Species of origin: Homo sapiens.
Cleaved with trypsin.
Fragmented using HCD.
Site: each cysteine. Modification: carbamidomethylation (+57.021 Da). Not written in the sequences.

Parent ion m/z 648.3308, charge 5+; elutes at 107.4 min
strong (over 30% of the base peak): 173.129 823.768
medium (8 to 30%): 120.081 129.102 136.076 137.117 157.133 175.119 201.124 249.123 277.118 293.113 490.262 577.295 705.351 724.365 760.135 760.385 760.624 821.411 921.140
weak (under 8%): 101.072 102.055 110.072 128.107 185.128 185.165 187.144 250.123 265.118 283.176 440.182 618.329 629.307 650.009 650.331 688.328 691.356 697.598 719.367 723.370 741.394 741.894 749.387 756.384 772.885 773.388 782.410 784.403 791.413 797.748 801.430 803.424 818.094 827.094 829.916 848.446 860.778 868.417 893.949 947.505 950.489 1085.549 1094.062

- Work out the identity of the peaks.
  y1 = 175.119, y4 = 490.262, y5 = 577.295, y6 = 705.351, y7 = 868.417, y14^2+ = 829.916, y15^2+ = 893.949, y16^2+ = 950.489, y19^2+ = 1094.062, y21^3+ = 791.413, y22^3+ = 823.768, y24^3+ = 921.140, b2 = 201.124, b19^2+ = 1085.549, y6-17 = 688.328, y14-17^2+ = 821.411, a2 = 173.129, FE-28 internal = 249.123, EY-28 internal = 265.118, FE internal = 277.118, PGK internal = 283.176, EY internal = 293.113, FEY internal = 440.182, imm. Q = 101.072, imm. E = 102.055, imm. H = 110.072, imm. F = 120.081, imm. Y = 136.076

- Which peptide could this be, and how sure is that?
  SIFEYEPGKSSILQHERPASLYQSSIDR - high

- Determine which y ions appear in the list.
  y1, y4, y5, y6, y7, y14, y15, y16, y19, y21, y22 and y24.